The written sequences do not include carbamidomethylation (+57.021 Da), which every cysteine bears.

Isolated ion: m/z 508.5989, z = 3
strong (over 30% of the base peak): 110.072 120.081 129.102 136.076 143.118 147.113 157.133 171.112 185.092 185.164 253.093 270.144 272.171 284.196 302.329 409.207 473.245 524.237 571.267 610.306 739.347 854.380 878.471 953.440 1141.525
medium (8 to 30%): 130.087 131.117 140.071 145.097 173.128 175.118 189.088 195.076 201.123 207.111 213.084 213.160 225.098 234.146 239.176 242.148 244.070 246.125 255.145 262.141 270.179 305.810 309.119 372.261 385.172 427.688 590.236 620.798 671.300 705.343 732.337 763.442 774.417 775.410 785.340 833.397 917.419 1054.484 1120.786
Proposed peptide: IGLVSTVDEHSNPR (very high)
Elemental formula: C64H106N20O23
Calculated monoisotopic mass: 1522.7740 Da
Mass error: +0.6 ppm
Backbone bonds with an ion: 11 of 13
Measured neutral mass: 1522.775 Da
Residues the ladder does not order: I1-G2, S11-N12
Ions assigned:
immonium H	110.07
a2	143.12
b2	171.11
TV-CO internal	173.13
y1	175.12
LV-CO internal	185.16
ST internal	189.09
TV internal	201.12
LV internal	213.16
HS internal	225.10
y2-NH3	255.15
GLV internal	270.18
y2	272.17
b3	284.20
y7++	427.69
y4	473.25
y10++	571.27
y5	610.31
y11++	620.80
y6	739.35
y7	854.38
y8	953.44
y9	1054.48
y10	1141.53

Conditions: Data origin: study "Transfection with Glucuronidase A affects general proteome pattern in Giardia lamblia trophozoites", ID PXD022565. The sample material stems from Giardia duodenalis assemblage B. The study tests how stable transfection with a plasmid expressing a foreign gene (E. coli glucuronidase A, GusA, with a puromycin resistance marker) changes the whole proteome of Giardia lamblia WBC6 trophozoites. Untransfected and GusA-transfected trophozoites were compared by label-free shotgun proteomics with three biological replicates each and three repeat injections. Digest: trypsin. Acquired on Q Exactive HF with HCD.